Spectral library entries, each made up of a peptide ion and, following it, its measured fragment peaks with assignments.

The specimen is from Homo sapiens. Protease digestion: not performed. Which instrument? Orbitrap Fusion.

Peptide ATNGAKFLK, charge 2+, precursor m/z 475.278
878.507=69 <y8>
861.483=155 <y8-NH3>
777.463=999 <y7>
760.436=331 <y7-NH3>
690.359=127 <b7>
672.347=66 <b7-H2O>
663.420=988 <y6>
631.358=258
614.332=91
606.398=161 <y5>
535.361=202 <y4>
518.273=351
517.313=220
501.244=173
500.262=132
483.235=70
439.758=119 <y8^2>
407.266=359 <y3>
404.230=223 <internal GAKF>
386.219=71
380.721=112 <y7-NH3^2>
371.205=74 <internal NGAK>
354.178=194
344.156=74 <b4>
343.136=117
260.197=137 <y2>
257.161=94 <internal GAK>
243.109=180 <internal NGA>
233.165=75
226.082=88
216.098=78 <internal TN>
173.092=294 <b2>
155.082=105 <b2-H2O>
147.113=401 <y1>
145.097=459 <a2>
130.086=322 <y1-NH3>
129.102=680 <y1-H2O>
127.087=154
110.060=125
100.075=307
Conf.: almost certain

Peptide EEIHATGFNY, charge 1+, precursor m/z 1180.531
1162.528=116 <precursor-H2O>
1000.434=140
877.996=107
877.895=111
809.359=185 <y7>
791.356=139 <y7-H2O>
738.343=185 <b7>
720.336=186 <b7-H2O>
681.326=263 <b6>
663.317=90 <b6-H2O>
580.274=785 <b5>
569.364=92
569.291=88
562.263=198 <b5-H2O>
552.281=284 <a5>
509.237=999 <b4>
491.227=793
486.246=92
481.243=463 <a4>
463.233=399
420.829=90
420.797=109
420.760=99
420.722=77
408.189=80
405.792=84
380.195=79 <internal EIH>
372.177=85 <b3>
322.188=119 <internal IHA>
316.080=81
316.058=131
316.035=144
310.152=173 <internal HAT>
286.743=83
259.094=337 <b2>
251.152=255
209.104=590
181.109=97
173.449=131
173.439=839
Conf.: almost certain

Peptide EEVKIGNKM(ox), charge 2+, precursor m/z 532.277
1062.530=403
1045.535=342
999.547=229
981.534=85
880.497=123 <b8-H2O>
860.444=83
805.459=216 <y7>
741.466=116 <y7-CH4SO>
706.392=395 <y6>
642.396=262 <y6-CH4SO>
640.419=61
599.343=101 <b5>
581.330=293 <b5-H2O>
578.298=472 <y5>
563.322=107
541.346=163
524.321=123
514.300=178 <y5-CH4SO>
472.218=75
465.213=404 <y4>
448.188=88 <y4-NH3>
413.254=117 <internal KIGN>
403.236=73 <y7^2>
401.217=80 <y4-CH4SO>
396.225=146
353.701=93 <y6^2>
294.149=191 <y2>
283.140=125
259.093=475 <b2>
243.146=72 <internal NK>
241.082=230 <b2-H2O>
231.098=315 <a2>
228.171=179 <internal VK>
226.120=100
213.088=91
195.077=87
173.445=138
166.053=309 <y1>
129.102=999
102.055=68 <a1>
Conf.: almost certain